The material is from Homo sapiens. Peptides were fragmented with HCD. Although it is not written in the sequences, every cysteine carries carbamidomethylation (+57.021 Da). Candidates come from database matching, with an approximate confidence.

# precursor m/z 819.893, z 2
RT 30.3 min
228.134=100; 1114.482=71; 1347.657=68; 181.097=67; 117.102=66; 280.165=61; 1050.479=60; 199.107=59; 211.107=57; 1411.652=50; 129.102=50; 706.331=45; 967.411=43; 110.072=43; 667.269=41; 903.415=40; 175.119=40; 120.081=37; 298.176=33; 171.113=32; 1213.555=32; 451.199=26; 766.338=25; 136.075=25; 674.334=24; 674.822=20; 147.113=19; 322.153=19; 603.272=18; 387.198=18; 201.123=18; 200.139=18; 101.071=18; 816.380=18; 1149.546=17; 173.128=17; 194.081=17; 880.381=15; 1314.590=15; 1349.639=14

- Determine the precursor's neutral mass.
  Applying (m/z − 1.00728) × 2 yields 1637.771 Da.

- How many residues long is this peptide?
  14 residues in total.

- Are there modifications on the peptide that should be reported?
  Yes. What should be reported: oxidation on M13.

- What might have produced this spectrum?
  1. VQPTVFSNVTDEM[+15.9949]R: 0.99

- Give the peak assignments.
  y_1	175.119
y_2	322.153
y_3	451.199
y_5	667.269
y_6	766.338
y_7	880.381
y_8	967.411
y_9	1114.482
y_10	1213.555
y_11	1314.590
y_12	1411.652
y_12++	706.331
b_2	228.134
y_3-CH4SO	387.198
y_5-CH4SO	603.272
y_7-CH4SO	816.380
y_8-CH4SO	903.415
y_9-CH4SO	1050.479
y_10-CH4SO	1149.546
y_12-CH4SO	1347.657
y_12-CH4SO++	674.334
b_2-NH3	211.107
a_2	200.139
int(PT-CO)	171.113
int(TV-CO)	173.128
int(PT-H2O)	181.097
int(PT)	199.107
int(TV)	201.123
int(PTV-H2O)	280.165
int(PTV)	298.176
immonium Q	101.071
immonium F	120.081